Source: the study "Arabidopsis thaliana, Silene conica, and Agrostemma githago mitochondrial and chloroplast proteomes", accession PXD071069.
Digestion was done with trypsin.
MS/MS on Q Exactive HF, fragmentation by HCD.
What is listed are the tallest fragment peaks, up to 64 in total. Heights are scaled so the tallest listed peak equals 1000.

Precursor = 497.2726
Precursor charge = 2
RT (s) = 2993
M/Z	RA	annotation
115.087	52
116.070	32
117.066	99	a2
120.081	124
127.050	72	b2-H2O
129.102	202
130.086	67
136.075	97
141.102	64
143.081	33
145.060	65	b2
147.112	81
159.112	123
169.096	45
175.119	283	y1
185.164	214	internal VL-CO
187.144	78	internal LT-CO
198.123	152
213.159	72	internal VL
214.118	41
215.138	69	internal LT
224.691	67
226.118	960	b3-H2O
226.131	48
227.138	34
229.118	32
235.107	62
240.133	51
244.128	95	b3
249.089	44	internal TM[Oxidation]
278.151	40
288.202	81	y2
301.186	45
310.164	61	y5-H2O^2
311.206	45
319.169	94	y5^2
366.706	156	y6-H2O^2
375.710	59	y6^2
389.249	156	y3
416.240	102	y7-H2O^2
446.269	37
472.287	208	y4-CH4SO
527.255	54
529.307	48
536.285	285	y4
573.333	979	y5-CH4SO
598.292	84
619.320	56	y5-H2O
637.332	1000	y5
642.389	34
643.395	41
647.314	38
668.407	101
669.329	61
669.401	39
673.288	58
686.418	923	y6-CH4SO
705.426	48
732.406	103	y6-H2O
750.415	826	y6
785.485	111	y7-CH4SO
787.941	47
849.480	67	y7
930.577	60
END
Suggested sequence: GSVLTM[Oxidation]TLR, 0.99
Precursor error: -1.8 ppm
Matched intensity: 76%
Backbone bonds with an ion: 7 of 8
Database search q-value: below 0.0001
Neutral mass: 992.531 Da
Order taken from the database: G1-S2